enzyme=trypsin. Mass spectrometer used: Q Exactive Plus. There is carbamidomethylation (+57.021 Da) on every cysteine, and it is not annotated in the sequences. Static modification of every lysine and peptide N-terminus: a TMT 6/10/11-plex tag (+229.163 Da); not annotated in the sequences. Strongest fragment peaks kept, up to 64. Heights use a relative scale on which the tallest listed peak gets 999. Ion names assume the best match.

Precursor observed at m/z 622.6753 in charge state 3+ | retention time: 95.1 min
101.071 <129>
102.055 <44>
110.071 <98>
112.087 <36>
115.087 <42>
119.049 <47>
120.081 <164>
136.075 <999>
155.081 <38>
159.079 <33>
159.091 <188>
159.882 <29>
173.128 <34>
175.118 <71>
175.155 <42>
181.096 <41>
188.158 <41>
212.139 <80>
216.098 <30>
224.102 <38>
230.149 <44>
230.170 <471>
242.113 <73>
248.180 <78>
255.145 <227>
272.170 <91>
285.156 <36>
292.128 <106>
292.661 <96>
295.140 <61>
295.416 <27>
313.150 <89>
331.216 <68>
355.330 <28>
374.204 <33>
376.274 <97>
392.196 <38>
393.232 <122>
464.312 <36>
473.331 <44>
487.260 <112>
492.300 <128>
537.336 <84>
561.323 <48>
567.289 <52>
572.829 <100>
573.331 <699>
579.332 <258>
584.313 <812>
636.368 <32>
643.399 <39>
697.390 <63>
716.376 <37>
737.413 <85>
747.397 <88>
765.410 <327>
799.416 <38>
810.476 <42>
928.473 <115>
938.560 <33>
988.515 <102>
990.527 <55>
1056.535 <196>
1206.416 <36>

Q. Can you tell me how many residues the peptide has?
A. 14 residues in total.

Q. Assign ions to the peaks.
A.
| m/z | ion |
|---|---|
| 175.118 | y1 +R |
| 272.170 | y2 +P |
| 487.260 | y5 +GSA |
| 584.313 | y6 +P |
| 292.661 | y6^2+ |
| 697.390 | y7 +I |
| 810.476 | y8 +L |
| 393.232 | b1 +Y |
| 492.300 | b2 +V |
| 579.332 | b3 +S |
| 765.410 | b4 +W |
| 928.473 | b5 +Y |
| 1056.535 | b6 +Q |
| 255.145 | y2-17 |
| 567.289 | y6-17 |
| 561.323 | b3-18 |
| 747.397 | b4-18 |
| 737.413 | a4 |
| 155.081 | internal PG |
| 216.098 | internal GSA |
| 224.102 | internal PGS-18 |
| 242.113 | internal PGS |
| 292.128 | internal YQ |
| 313.150 | internal PGSA |
| 101.071 | imm. Q |
| 112.087 | imm. R-17 |
| 136.075 | imm. Y |
| 159.091 | imm. W |
| 230.170 | tag ion |

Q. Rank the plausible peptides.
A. YVSWYQLIPGSAPR
Probability correct: 99%

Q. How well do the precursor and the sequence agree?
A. +0.1 ppm, based on a calculated m/z of 622.6752.

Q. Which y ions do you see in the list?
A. y1, y2, y5, y6, y7 and y8.

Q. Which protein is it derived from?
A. IGL@ protein (IGL@, Q3T101), residues 52 to 65 (other genes whose proteins hold it: 12).